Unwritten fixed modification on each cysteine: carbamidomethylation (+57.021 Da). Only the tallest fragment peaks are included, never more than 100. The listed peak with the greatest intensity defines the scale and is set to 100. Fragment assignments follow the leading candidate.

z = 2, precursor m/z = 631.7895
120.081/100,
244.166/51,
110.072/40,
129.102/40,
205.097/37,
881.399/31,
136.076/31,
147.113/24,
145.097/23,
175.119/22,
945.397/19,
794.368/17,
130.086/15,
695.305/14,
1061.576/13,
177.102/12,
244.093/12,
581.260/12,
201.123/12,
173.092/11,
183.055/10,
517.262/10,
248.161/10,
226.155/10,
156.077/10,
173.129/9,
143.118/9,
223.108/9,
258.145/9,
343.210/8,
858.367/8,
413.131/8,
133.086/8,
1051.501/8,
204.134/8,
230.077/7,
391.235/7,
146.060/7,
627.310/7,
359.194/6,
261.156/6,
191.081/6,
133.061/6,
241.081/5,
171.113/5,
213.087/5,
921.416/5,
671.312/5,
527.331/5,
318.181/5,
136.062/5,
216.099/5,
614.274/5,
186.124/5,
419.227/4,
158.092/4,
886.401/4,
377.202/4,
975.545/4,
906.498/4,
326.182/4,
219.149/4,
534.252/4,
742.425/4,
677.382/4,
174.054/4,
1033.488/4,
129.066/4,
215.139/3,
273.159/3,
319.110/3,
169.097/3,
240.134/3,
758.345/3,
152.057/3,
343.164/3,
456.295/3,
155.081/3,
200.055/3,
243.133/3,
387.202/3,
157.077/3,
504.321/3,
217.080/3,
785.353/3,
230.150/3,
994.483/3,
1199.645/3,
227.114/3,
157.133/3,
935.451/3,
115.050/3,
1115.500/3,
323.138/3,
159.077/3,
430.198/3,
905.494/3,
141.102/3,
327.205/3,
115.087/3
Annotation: 147.113 is y_1+, 248.161 is y_2+, 377.202 is y_3+, 581.260 is y_5+, 695.305 is y_6+, 858.367 is y_7+, 945.397 is y_8+, 1115.500 is y_10+, 205.097 is b_2+, 318.181 is b_3+, 129.102 is y_1-H2O+, 130.086 is y_1-NH3+, 230.150 is y_2-H2O+, 359.194 is y_3-H2O+, 517.262 is y_5-CH4SO+, 794.368 is y_7-CH4SO+, 881.399 is y_8-CH4SO+, 994.483 is y_9-CH4SO+, 1051.501 is y_10-CH4SO+, 387.202 is b_4-H2O+, 177.102 is a_2+, 240.134 is int. GLS-H2O, 258.145 is int. GLS, 319.110 is int. NGM[Oxidation], 120.081 is Imm-F, 136.076 is Imm-Y
Plausible peptides:
- FGLSYNGM[Oxidation]ETK, 99%
Elemental formula: C55H83N13O19S
Theoretical neutral mass: 1261.5649 Da
Matched intensity: 46%
Backbone bonds with an ion: 9 of 10
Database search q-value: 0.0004
Order not shown by the fragments: G7-M8

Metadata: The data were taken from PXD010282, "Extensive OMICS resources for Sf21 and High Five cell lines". Species listed for the study: Spodoptera frugiperda and Trichoplusia ni. Sample conditions: strain: Sf21; material: cells; extract: tryptic peptides, high pH reversed-phase prefractionated; method: MaxQuant Andromeda peak list, HCD FTMS. Enzyme: trypsin. The software merged each recognised isotope cluster into one peak at charge 1.